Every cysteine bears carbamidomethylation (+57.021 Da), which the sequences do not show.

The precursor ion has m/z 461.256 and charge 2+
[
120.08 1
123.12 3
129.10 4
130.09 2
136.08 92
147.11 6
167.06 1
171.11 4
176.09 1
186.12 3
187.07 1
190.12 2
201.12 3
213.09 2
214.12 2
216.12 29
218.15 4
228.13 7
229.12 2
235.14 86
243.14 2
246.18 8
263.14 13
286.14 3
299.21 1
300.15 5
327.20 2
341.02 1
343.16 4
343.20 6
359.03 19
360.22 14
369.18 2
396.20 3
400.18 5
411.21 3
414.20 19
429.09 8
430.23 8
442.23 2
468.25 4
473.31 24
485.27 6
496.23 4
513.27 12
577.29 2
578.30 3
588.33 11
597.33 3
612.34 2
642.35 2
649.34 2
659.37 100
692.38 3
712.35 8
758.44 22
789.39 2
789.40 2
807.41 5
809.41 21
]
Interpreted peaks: 147.11 y1 +K, 246.18 y2 +V, 360.22 y3 +N, 473.31 y4 +I, 588.33 y5 +D, 659.37 y6 +A, 758.44 y7 +V, 263.14 b2 +YV, 129.10 y1-H2O, 130.09 y1-NH3, 343.20 y3-NH3, 642.35 y6-NH3, 235.14 a2, 171.11 int(VA), 186.12 int(NV-CO), 187.07 int(AD), 201.12 int(DI-CO), 214.12 int(NV), 228.13 int(IN), 229.12 int(DI), 286.14 int(VAD), 300.15 int(ADI), 327.20 int(INV), 343.16 int(DIN), 414.20 int(ADIN), 442.23 int(DINV), 136.08 immonium Y
Suggested sequence: YVADINVK
Certainty: low
Lower-ranked matches: YVADLNVK - low
These differ only by I and L, which have the same mass.

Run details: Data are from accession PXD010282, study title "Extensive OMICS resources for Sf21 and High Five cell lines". Organisms in this study: Spodoptera frugiperda and Trichoplusia ni. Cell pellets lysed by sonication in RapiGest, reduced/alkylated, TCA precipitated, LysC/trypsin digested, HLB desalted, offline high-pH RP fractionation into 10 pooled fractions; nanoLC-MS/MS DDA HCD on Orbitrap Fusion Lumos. Experimental condition: strain: High Five; material: cells; extract: tryptic peptides, high pH reversed-phase prefractionated; method: MaxQuant Andromeda peak list, HCD FTMS. Enzyme: trypsin. The software merged each recognised isotope cluster into one peak at charge 1.